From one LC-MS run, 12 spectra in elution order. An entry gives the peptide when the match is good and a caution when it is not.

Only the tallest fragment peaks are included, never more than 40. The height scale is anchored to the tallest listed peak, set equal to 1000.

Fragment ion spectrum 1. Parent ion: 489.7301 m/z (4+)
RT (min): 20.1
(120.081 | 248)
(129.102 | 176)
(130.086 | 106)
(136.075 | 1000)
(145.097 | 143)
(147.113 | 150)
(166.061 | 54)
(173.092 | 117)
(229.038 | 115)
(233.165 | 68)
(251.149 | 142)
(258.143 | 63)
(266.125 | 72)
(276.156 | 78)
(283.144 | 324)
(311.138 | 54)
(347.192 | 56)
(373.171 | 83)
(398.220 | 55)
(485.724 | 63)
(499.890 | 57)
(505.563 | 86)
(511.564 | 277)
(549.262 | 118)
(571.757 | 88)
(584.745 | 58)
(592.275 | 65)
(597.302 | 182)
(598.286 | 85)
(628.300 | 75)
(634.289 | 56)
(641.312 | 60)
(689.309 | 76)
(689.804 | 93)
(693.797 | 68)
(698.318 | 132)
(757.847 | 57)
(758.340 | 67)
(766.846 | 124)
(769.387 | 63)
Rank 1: YFLHQSH[Oxidation]EEREHAEK, 40%; YFLHQSHEEREH[Oxidation]AEK, 30%
Peak labels, assuming the first: y1 +K at 147.113 | y2 +E at 276.156 | y3 +A at 347.192 | y6 +REH at 769.387 | y10 2+ at 634.289 | y11 2+ +Q at 698.318 | y12 2+ +H at 766.846 | y12 3+ at 511.564 | y13 3+ +L at 549.262 | y14 3+ +F at 598.286 | b2 +YF at 311.138 | y1-H2O at 129.102 | y1-NH3 at 130.086 | y2-H2O at 258.143 | y11-H2O 2+ at 689.309 | y11-NH3 2+ at 689.804 | y12-H2O 2+ at 757.847 | y12-NH3 2+ at 758.340 | a2 at 283.144 | int LH at 251.149 | int HQ at 266.125 | int FLH at 398.220 | imm F at 120.081 | imm Y at 136.075

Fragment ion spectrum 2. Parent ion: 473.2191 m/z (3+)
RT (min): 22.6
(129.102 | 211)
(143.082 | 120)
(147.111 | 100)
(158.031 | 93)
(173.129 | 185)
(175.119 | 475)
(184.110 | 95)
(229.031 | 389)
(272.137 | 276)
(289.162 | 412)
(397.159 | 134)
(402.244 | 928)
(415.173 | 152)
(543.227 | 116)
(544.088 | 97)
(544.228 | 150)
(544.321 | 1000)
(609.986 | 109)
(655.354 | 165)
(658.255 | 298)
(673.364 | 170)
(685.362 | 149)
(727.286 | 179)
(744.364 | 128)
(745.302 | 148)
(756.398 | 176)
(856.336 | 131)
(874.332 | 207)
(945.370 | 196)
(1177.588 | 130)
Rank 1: NYHQDSEAAINR, 99%
Peak labels: y1 +R at 175.119 | y2 +N at 289.162 | y3 +I at 402.244 | y5 +AA at 544.321 | y6 +E at 673.364 | b3 +NYH at 415.173 | b4 +Q at 543.227 | b5 +D at 658.255 | b7 +SE at 874.332 | b8 +A at 945.370 | y2-NH3 at 272.137 | y6-H2O at 655.354 | b3-H2O at 397.159 | b6-H2O at 727.286 | int AA at 143.082

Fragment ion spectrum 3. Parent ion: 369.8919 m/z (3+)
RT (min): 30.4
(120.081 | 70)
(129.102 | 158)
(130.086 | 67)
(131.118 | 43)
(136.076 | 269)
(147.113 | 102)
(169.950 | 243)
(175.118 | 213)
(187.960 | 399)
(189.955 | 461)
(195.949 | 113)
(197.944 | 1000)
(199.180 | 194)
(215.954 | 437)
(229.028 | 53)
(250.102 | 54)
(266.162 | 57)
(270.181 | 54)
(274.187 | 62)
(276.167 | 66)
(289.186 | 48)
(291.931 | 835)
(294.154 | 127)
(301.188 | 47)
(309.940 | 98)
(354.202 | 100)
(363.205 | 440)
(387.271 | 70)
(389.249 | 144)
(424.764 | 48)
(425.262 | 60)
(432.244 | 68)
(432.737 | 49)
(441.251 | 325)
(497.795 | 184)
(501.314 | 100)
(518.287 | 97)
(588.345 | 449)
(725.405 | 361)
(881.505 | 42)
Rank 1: LLK[Formyl]HSNIVR, 90%
Peak labels: y1 +R at 175.118 | y2 +V at 274.187 | y3 +I at 387.271 | y4 +N at 501.314 | y5 +S at 588.345 | y6 +H at 725.405 | y6 2+ at 363.205 | y7 +K[Formyl] at 881.505 | y7 2+ at 441.251 | y8 2+ +L at 497.795 | y6-H2O 2+ at 354.202 | y7-H2O 2+ at 432.244 | y7-NH3 2+ at 432.737 | a2 at 199.180

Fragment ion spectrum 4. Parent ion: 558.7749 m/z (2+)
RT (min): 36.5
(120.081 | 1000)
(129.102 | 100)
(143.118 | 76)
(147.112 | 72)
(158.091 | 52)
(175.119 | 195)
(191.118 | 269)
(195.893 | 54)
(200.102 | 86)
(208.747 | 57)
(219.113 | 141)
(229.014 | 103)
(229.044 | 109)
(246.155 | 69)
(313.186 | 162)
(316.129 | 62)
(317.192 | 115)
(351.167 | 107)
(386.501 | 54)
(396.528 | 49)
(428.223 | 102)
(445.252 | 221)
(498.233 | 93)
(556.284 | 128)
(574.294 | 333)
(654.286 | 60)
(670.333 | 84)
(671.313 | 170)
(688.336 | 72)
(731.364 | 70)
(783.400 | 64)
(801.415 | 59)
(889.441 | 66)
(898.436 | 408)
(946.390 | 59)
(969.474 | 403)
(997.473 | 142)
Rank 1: FAN[Ammonia-loss]LNEQAAR, 90%
Peak labels: y1 +R at 175.119 | y2 +A at 246.155 | y3 +A at 317.192 | y4 +Q at 445.252 | y5 +E at 574.294 | y6 +N at 688.336 | y7 +L at 801.415 | y8 +N[Ammonia-loss] at 898.436 | y9 +A at 969.474 | b2 +FA at 219.113 | b3 +N[Ammonia-loss] at 316.129 | y1-NH3 at 158.091 | y4-NH3 at 428.223 | y5-H2O at 556.284 | y6-H2O at 670.333 | y6-NH3 at 671.313 | b6-H2O at 654.286 | a2 at 191.118 | int QA at 200.102 | imm F at 120.081

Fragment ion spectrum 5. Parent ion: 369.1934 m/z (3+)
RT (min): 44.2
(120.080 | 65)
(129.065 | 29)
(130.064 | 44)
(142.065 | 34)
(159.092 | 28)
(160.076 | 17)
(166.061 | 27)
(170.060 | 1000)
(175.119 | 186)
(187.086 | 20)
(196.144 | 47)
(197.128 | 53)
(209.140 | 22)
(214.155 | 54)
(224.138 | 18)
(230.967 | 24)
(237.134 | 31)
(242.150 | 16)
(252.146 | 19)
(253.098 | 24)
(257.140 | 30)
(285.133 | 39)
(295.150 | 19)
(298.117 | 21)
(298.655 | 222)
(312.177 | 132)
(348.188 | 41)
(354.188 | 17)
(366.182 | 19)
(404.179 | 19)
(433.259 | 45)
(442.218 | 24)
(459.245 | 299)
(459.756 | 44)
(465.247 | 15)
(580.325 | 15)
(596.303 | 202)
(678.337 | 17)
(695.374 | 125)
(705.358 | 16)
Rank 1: WQ[Ammonia-loss]IVHFHR, 70%
Peak labels: y1 +R at 175.119 | y2 +H at 312.177 | y3 +F at 459.245 | y4 +H at 596.303 | y4 2+ at 298.655 | y5 +V at 695.374 | y5 2+ at 348.188 | b2 +WQ[Ammonia-loss] at 298.117 | y2-NH3 at 295.150 | y3-NH3 at 442.218 | int VH-CO at 209.140 | int VH at 237.134 | int HF-CO at 257.140 | int HF at 285.133 | imm F at 120.080 | imm W at 159.092

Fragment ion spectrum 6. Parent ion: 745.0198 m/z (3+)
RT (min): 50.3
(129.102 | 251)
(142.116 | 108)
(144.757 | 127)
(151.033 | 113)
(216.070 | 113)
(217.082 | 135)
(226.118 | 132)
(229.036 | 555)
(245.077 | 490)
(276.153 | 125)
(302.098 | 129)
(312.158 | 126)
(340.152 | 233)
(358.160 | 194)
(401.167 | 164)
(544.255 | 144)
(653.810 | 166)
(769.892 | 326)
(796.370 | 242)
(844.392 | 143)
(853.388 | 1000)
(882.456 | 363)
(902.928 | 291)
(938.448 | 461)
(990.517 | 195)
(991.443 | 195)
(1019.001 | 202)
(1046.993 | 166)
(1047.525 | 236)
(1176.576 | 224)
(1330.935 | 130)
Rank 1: EDIAVN[Deamidated]GEVEGKEEVEQETK, 30%
Peak labels: y8 at 991.443 | y10 +GK at 1176.576 | y15 2+ at 853.388 | y16 2+ +V at 902.928 | y17 2+ +A at 938.448 | b2 +ED at 245.077 | b3 +I at 358.160 | y1-H2O at 129.102 | y7-H2O at 844.392 | b3-H2O at 340.152 | a2 at 217.082 | int N[Deamidated]GE at 302.098 | int VN[Deamidated]GE at 401.167

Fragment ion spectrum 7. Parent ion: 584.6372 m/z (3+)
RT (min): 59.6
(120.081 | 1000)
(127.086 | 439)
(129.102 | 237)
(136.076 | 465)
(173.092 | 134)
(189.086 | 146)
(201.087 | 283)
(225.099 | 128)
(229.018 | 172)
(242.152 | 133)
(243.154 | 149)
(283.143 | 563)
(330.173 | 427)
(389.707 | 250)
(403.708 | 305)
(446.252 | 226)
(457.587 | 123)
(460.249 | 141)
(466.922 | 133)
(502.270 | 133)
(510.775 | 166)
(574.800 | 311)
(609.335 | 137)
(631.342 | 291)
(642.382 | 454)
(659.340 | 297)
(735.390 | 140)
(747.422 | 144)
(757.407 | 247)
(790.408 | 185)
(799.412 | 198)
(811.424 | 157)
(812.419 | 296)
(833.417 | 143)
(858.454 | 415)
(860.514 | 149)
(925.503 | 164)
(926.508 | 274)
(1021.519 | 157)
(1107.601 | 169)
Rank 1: GPGGRPHFLTQLHSTF, 90%
Peak labels: y7 at 833.417 | y14 2+ at 799.412 | b7 at 659.340 | b7 2+ at 330.173 | b8 2+ +F at 403.708 | b9 2+ +L at 460.249 | b10 2+ +T at 510.775 | b11 2+ +Q at 574.800 | b12 2+ +L at 631.342 | y14-H2O 2+ at 790.408 | a2 at 127.086 | imm F at 120.081

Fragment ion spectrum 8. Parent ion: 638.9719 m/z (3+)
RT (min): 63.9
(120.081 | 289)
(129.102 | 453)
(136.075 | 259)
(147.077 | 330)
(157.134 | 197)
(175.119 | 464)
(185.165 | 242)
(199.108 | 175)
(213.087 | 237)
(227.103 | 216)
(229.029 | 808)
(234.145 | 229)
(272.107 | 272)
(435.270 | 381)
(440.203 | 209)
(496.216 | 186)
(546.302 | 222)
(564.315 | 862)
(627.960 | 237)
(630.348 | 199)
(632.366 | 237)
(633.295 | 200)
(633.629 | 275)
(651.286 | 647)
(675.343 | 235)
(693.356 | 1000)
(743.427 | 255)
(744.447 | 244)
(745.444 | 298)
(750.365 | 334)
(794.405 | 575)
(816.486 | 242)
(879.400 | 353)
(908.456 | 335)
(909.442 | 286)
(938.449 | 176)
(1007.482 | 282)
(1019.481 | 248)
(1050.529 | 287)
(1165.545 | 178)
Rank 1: C[Pyro-carbamidomethyl]KIEHVEQNTEEFLR, 75%
Peak labels: y1 +R at 175.119 | y3 +FL at 435.270 | y4 +E at 564.315 | y5 +E at 693.356 | y6 +T at 794.405 | y7 +N at 908.456 | y9 +EQ at 1165.545 | b2 +C[Pyro-carbamidomethyl]K at 272.107 | b5 +IEH at 651.286 | b6 +V at 750.365 | b7 +E at 879.400 | b7 2+ at 440.203 | y4-H2O at 546.302 | y5-H2O at 675.343 | y8-NH3 at 1019.481 | b4-H2O at 496.216 | prec-NH3 3+ at 633.295 | imm F at 120.081 | prec-NH3 3+ iso1 at 633.629

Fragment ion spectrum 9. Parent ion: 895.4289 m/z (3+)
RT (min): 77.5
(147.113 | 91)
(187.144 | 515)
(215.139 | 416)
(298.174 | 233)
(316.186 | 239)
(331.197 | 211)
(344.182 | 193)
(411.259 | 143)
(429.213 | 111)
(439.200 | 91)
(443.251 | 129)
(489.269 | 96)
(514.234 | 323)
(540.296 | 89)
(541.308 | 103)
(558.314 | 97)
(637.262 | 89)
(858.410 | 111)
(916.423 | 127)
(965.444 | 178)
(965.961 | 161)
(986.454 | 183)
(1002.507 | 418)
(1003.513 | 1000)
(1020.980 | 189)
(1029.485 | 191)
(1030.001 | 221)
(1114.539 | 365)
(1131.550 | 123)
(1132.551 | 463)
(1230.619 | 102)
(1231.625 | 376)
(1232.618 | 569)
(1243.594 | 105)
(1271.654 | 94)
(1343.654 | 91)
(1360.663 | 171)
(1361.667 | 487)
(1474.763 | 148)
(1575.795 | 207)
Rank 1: C[Pyro-carbamidomethyl]LSIGIQVDDAEEPDKTGENKAPSK, 35%
Peak labels: y1 +K at 147.113 | y3 +PS at 331.197 | y12 at 1271.654 | y16 2+ at 858.410 | y18 2+ +VD at 965.444 | y19 2+ +Q at 1029.485 | y21 2+ +GI at 1114.539 | b5 at 514.234 | y19-NH3 2+ at 1020.980 | b4-H2O at 439.200

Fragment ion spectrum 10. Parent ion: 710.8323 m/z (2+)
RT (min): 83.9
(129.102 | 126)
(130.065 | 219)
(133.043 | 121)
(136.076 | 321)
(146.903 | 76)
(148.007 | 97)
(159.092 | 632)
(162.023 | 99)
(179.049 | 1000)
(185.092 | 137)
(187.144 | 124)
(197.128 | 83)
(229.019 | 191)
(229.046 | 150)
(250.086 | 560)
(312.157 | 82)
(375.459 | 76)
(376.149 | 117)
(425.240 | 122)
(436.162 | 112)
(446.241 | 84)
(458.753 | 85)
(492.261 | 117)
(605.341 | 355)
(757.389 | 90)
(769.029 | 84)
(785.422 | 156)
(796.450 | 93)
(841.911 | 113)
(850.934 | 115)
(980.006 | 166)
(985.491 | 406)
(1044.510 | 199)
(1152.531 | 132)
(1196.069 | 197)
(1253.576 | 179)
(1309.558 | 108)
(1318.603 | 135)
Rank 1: DPYGKPVDIWAC[Carbamidomethyl], 40%; DPYGKPVDLWAC[Carbamidomethyl], 40%
Peak labels, assuming the first: y1 +C[Carbamidomethyl] at 179.049 | y2 +A at 250.086 | y3 +W at 436.162 | b3 +DPY at 376.149 | b7 at 757.389 | b9 +DI at 985.491 | a2 at 185.092 | int PV at 197.128 | int PVD at 312.157 | int PVDI at 425.240 | int PYGK at 446.241 | imm C(cam) at 133.043 | imm Y at 136.076 | imm W at 159.092

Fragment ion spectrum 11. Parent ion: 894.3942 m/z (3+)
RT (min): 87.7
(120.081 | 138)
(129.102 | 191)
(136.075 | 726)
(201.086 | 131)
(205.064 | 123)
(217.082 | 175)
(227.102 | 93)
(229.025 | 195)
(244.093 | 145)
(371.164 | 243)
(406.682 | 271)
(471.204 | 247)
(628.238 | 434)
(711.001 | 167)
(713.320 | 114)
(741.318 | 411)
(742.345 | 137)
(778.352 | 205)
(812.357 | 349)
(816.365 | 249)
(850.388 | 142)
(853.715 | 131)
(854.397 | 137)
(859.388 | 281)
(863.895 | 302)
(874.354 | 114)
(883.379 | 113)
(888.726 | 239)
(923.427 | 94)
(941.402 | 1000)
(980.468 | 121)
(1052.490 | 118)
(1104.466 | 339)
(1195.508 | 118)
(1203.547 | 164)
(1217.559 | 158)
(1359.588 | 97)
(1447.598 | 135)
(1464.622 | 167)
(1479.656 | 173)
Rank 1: M[Oxidation]GAPES[Dehydrated]GLAEYLFDKHTLGDSDNES, 20%; M[Oxidation]GAPE[Dehydrated]SGLAEYLFDKHTLGDSDNES, 15%
Peak labels, assuming the first: y13 at 1464.622 | y22 2+ at 1203.547 | b2 +M[Oxidation]G at 205.064 | b7 at 628.238 | b8 +L at 741.318 | b9 +A at 812.357 | b10 +E at 941.402 | b11 +Y at 1104.466 | b12 +L at 1217.559 | b14 +FD at 1479.656 | b17 2+ +KHT at 923.427 | y2-H2O at 217.082 | y13-NH3 at 1447.598 | b16-H2O 2+ at 863.895 | prec-NH3 3+ at 888.726 | int AE at 201.086 | int PE at 227.102 | int NE at 244.093 | imm F at 120.081 | imm Y at 136.075

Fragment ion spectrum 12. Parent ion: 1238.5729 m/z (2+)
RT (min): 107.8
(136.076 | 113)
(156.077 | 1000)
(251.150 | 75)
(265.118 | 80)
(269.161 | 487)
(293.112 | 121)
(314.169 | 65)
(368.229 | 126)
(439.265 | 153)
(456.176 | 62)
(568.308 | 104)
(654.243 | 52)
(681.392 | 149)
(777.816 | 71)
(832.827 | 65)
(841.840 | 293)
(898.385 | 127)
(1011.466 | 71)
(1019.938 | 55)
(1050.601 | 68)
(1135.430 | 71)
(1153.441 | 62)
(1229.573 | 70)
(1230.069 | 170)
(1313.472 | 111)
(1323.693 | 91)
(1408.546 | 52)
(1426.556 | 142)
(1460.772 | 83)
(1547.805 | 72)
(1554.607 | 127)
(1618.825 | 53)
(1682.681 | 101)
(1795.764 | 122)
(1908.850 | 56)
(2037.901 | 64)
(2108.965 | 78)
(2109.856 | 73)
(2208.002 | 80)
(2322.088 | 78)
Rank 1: EYYSEADASHC[Carbamidomethyl]IQQILEAVLH, 99%
Peak labels: y1 +H at 156.077 | y2 +L at 269.161 | y3 +V at 368.229 | y4 +A at 439.265 | y5 +E at 568.308 | y6 +L at 681.392 | y9 +QQI at 1050.601 | y11 +C[Carbamidomethyl]I at 1323.693 | y12 +H at 1460.772 | y13 +S at 1547.805 | y14 +A at 1618.825 | b2 +EY at 293.112 | b3 +Y at 456.176 | b10 at 1153.441 | b11 +C[Carbamidomethyl] at 1313.472 | b12 +I at 1426.556 | b13 +Q at 1554.607 | b13 2+ at 777.816 | b14 +Q at 1682.681 | b14 2+ at 841.840 | b15 +I at 1795.764 | b15 2+ at 898.385 | b16 +L at 1908.850 | b17 +E at 2037.901 | b19 +AV at 2208.002 | y2-H2O at 251.150 | b5-H2O at 654.243 | b10-H2O at 1135.430 | b12-H2O at 1408.546 | b14-H2O 2+ at 832.827 | a2 at 265.118 | prec-H2O 2+ at 1229.573 | prec-NH3 2+ at 1230.069 | int LEA at 314.169 | imm Y at 136.076

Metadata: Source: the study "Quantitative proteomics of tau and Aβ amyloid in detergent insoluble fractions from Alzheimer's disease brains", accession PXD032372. The origin of the sample is Homo sapiens. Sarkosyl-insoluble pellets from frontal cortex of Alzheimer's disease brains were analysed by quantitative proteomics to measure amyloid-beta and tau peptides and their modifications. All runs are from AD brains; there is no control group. Experimental condition: material: frontal cortex; clinical group: Alzheimer's disease. Proteolysis was carried out with trypsin. The spectra come from Orbitrap Eclipse, and fragmentation was by HCD.